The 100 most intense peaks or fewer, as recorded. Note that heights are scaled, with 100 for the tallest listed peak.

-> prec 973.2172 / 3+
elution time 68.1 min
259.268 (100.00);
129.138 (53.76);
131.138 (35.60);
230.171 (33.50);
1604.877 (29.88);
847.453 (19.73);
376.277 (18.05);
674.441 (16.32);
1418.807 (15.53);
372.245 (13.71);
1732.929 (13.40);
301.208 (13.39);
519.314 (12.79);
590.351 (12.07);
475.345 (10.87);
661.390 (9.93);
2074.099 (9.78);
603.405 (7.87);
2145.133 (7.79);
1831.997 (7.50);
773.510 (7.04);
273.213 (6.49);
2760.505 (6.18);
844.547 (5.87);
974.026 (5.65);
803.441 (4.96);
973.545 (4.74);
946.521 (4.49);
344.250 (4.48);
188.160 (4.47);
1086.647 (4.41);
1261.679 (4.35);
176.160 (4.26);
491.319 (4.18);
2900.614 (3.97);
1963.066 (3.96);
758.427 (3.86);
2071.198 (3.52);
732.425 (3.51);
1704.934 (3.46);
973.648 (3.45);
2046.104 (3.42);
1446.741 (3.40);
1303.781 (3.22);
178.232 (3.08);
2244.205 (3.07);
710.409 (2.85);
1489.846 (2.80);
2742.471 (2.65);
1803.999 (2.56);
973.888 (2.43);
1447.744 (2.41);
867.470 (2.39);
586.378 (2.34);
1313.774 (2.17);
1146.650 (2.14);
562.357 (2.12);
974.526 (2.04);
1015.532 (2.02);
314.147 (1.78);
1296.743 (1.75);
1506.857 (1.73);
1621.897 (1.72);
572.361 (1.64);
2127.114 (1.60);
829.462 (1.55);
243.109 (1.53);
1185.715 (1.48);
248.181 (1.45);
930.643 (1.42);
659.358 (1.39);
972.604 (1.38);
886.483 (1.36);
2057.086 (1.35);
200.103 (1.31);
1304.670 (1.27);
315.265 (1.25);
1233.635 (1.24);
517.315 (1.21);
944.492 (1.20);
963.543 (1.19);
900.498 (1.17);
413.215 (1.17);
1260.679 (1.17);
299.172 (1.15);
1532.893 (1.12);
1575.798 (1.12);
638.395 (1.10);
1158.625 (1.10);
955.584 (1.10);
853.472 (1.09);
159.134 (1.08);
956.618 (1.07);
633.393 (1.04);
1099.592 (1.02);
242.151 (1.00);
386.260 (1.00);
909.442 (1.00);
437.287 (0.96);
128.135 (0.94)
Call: (tmt)-AAFAAADVK(tmt)DADQVNQAVAQVK(tmt)
Posterior probability: 99%
Chemical formula: C120[13C]12H216N31[15N]3O39
Matched intensity: 68%
From protein: Uncharacterized oxidoreductase YoxD (yoxD, P14802)
Observed mass: 2916.630 Da
Residues the ladder does not order: N15-Q16
Fragment matches:
376.277	y1
475.345	y2
603.405	y3
674.441	y4
773.510	y5
844.547	y6
1086.647	y8
1185.715	y9
1313.774	y10
2071.198	y15
301.208	b1
372.245	b2
519.314	b3
590.351	b4
661.390	b5
732.425	b6
847.453	b7
946.521	b8
1303.781	b9
1418.807	b10
1489.846	b11
1604.877	b12
1732.929	b13
1831.997	b14
2074.099	b16
2145.133	b17
2244.205	b18
586.378	y3-NH3
955.584	y7-NH3
1296.743	y10-NH3
2057.086	b16-NH3
2127.114	b17-H2O
273.213	a1
344.250	a2
491.319	a3
562.357	a4
633.393	a5
1704.934	a13
1803.999	a14
2046.104	a16
200.103	QA internal
242.151	AVA internal
243.109	NQ internal
299.172	QAV internal
314.147	NQA internal
413.215	VNQA internal
572.361	DVK(tmt) internal
659.358	K(tmt)DAD internal
230.171	cleaved tag
128.135	tag reporter
129.138	tag reporter
131.138	tag reporter

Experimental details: This one is from Bacillus subtilis PY79. Recorded for this sample: strain: PY79; material: mature spores; extract: high pH reversed-phase peptide fraction; fraction: 5. Protein digestion was performed with trypsin. Run on Orbitrap Fusion.